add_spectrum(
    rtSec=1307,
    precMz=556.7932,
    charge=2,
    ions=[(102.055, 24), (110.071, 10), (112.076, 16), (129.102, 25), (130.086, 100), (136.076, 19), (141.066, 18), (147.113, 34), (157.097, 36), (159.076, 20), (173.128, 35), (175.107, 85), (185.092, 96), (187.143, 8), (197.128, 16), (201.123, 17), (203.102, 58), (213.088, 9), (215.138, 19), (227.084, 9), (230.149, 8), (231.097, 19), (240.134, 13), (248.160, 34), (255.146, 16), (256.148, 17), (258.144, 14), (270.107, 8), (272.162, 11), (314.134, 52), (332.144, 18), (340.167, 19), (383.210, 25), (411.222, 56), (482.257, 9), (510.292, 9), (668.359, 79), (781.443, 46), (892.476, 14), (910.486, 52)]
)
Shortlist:
1) TTEIGTVYTK - 99%
PTMs: none | Elemental formula: C49H81N11O18 | Monoisotopic mass: 1111.5761 Da | Precursor mass error: -3.8 ppm | Matched intensity: 82% | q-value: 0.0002 | Peptide ends: one end was not made by the enzyme
Peaks accounted for:
imm(E): 102.06
y1-H2O: 129.10
y1-NH3: 130.09
imm(Y): 136.08
int GT-H2O: 141.07
y1: 147.11
int GT: 159.08
int TV-CO: 173.13
a2: 175.11
b2-H2O: 185.09
int TV: 201.12
b2: 203.10
int TE-H2O: 213.09
y2-H2O: 230.15
int TE: 231.10
int GTV-H2O: 240.13
y2: 248.16
int GTV: 258.14
int IGT: 272.16
b3-H2O: 314.13
b3: 332.14
y3: 411.22
y4: 510.29
y6: 668.36
y7: 781.44
y8-H2O: 892.48
y8: 910.49

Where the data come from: Protease: trypsin. Peptides were fragmented with HCD and the spectra were recorded on Q Exactive HF.